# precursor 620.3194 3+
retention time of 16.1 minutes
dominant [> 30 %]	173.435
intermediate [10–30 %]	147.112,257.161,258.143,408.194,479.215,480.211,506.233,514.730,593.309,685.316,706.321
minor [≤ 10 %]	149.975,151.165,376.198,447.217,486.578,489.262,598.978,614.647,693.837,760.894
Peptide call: M(+15.99)DRLSSHNATKEVVQK - strong
Monoisotopic mass: 1857.9367 Da | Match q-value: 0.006 | Source protein: Ribosomal RNA small subunit methyltransferase A (rsmA, Q181C1) | Residues: 1-16 | Taxon: Clostridioides difficile
Peak assignments: 147.112 = y1, 706.321 = b6, 479.215 = b8 2+, 514.730 = b9 2+, 693.837 = b12 2+, 257.161 = y2-H2O, 258.143 = y2-NH3, 685.316 = b12-NH3 2+, 614.647 = p-NH3 3+

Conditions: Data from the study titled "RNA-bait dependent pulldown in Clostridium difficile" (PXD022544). The sample under study is from Clostridioides difficile 630. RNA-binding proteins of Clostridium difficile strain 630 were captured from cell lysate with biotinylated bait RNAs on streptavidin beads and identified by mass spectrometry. Recorded for this sample: strain: 630; material: cell lysate; extract: RNA-bait pull-down eluate (streptavidin beads). Proteins were cut into peptides with trypsin. Acquisition details: instrument Orbitrap Fusion, fragmentation HCD.